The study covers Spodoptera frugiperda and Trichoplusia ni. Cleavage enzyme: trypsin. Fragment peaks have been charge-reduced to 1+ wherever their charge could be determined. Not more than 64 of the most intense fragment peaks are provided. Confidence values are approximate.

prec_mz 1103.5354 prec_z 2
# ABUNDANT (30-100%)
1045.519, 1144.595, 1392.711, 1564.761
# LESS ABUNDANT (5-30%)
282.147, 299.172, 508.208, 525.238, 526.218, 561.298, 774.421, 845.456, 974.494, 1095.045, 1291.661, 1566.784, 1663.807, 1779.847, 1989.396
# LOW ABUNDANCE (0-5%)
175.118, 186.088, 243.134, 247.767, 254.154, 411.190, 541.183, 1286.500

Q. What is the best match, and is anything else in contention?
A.
- QGLEDVGDTFVAEANVTGVER: 99%

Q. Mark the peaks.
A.
175.118: y1
186.088: b2
243.134: int. LE
282.147: b3-NH3
299.172: b3
411.190: b4-NH3
525.238: b5-H2O
526.218: b5-NH3
561.298: y5
774.421: y7
845.456: y8
974.494: y9
1045.519: y10
1144.595: y11
1291.661: y12
1392.711: y13
1564.761: y15
1663.807: y16